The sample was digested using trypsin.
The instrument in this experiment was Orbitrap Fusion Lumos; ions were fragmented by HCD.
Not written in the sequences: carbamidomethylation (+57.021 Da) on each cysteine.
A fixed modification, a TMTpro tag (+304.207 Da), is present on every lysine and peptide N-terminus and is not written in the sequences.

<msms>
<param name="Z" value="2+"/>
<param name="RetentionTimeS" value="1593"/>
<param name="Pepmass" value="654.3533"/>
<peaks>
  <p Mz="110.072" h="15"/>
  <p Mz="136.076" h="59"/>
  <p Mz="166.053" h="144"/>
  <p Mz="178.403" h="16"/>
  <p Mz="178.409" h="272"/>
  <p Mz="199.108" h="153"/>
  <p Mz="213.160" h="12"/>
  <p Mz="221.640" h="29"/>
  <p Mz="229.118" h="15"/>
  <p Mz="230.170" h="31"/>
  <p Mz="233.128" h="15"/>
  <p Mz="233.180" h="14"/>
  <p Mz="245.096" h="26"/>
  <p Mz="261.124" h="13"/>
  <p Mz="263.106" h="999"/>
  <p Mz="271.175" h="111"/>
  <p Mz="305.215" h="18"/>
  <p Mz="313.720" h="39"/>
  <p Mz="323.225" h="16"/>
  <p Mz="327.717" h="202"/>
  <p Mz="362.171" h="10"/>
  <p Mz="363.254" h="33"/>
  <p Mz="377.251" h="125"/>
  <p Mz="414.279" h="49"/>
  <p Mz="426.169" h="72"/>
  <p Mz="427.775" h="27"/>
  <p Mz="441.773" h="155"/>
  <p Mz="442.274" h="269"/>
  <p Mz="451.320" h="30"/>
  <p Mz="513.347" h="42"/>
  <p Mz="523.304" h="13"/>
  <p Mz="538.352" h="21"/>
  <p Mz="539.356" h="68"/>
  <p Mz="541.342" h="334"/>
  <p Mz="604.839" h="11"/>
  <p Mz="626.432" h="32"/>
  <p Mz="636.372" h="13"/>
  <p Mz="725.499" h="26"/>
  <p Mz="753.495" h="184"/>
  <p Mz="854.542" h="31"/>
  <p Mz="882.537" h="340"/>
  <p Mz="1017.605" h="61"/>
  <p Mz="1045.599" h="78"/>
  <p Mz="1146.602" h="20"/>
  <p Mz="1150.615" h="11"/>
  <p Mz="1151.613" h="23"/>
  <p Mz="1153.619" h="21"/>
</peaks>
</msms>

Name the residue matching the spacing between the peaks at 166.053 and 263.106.
Taking the difference yields 97.053, in agreement with proline (P), residue mass 97.053.

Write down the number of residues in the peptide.
The peptide has 8 residues.

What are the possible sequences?
HVLVEYPM[+15.9949]
Posterior probability: 0.99

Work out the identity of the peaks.
110.072: imm H
136.076: imm Y
166.053: y1
199.108: y2-CH4SO
213.160: internal VL
229.118: internal VE
233.128: internal YP-CO
245.096: y2-H2O
261.124: internal YP
263.106: y2
305.215: cleaved tag
362.171: y3-CH4SO
377.251: b4²⁺
414.279: a1
426.169: y3
441.773: b5²⁺
442.274: b1
513.347: a2
523.304: b6²⁺
541.342: b2
626.432: a3
725.499: a4
753.495: b4
854.542: a5
882.537: b5
1017.605: a6
1045.599: b6